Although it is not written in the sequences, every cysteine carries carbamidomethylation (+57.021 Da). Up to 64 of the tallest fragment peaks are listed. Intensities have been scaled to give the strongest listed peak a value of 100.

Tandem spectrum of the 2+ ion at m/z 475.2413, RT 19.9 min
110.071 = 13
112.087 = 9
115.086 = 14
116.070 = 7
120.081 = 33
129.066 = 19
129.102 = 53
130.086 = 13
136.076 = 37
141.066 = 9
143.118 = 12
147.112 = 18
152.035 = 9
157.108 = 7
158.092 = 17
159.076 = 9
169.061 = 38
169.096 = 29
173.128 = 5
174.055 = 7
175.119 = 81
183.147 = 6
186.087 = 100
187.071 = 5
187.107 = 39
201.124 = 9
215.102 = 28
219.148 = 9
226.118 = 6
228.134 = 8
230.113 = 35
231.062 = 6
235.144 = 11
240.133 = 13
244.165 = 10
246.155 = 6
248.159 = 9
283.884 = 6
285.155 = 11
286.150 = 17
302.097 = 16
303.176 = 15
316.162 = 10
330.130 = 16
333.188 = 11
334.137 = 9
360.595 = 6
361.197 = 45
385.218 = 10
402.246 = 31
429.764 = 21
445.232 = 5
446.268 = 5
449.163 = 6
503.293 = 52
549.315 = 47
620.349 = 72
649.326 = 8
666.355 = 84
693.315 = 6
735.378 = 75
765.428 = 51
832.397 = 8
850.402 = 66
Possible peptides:
#1 VDDAFVQR | near certain, 99%
Molecular formula: C41H64N12O14 | Precursor mass error: +1.6 ppm | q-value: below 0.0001 | Measured neutral mass: 948.468 Da | Stretches of unproven order: none
Marked peaks: 112.09 immonium R-NH3; 120.08 immonium F; 157.11 y1-H2O; 158.09 y1-NH3; 175.12 y1; 187.11 a2; 215.10 b2; 286.15 y2-NH3; 302.10 internal-DDA; 303.18 y2; 330.13 b3; 334.14 internal-DAF; 385.22 y3-NH3; 402.25 y3; 449.16 internal-DDAF; 549.32 y4; 620.35 y5; 735.38 y6; 832.40 y7-H2O; 850.40 y7

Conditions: Enzyme: trypsin. Instrument: Q Exactive, HCD.